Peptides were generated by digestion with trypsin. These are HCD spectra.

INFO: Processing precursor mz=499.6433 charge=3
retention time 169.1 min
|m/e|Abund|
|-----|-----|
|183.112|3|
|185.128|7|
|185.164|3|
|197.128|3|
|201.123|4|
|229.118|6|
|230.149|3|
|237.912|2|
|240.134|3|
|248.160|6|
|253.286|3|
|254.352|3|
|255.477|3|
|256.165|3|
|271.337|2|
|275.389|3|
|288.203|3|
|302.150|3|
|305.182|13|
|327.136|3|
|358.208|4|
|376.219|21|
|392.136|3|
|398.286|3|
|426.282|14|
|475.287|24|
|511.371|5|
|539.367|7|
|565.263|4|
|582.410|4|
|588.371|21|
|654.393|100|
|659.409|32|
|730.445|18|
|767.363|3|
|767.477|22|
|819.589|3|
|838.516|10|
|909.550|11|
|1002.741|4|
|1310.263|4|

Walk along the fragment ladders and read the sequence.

Taking the precursor at m/z 499.6433 with its charge of 3+, we get a neutral mass of 1495.908 Da.

The y series is read from the C-terminus and starts from water plus a proton (19.018):
y2 248.160: +229.142 = a gap (could be K + T, in either order)
y3 305.182: +57.022 = G
y4 376.219: +71.037 = A
y5 475.287: +99.068 = V
y6 588.371: +113.084 = L/I
y7 659.409: +71.038 = A
y8 730.445: +71.036 = A
From the final y ion to the whole peptide (MH+): 766.47 = a gap, left open

The b series goes from the N-terminus, and its starting value is a proton (1.007):
b? 426.282: +425.275 = a gap, left open
b? 539.367: +113.085 = L/I
b? 654.393: +115.026 = D
b? 767.477: +113.084 = L/I
b? 838.516: +71.039 = A
b? 909.550: +71.034 = A

The steps fix <gap 425.275>LDLAALVAG<gap 229.142>, where a mass stands for residues that they leave open. Mass does not tell L from I, so L stands for either.

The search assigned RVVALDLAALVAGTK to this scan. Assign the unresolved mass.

425.275 = RVVA (calculated 425.275)
229.142 = TK (calculated 229.143)
Peptide mass: 1495.909 Da (calculated).

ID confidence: 99%
Assigned peaks: {"y2": 248.160, "y3": 305.182, "y4": 376.219, "y5": 475.287, "y6": 588.371, "y7": 659.409, "y8": 730.445, "b4": 426.282, "b5": 539.367, "b6": 654.393, "b7": 767.477, "b8": 838.516, "b9": 909.550, "y2-H2O": 230.149, "y4-H2O": 358.208, "a4": 398.286, "a5": 511.371, "AL internal": 185.128, "LD-CO internal": 201.123, "LD internal": 229.118, "LAA internal": 256.165}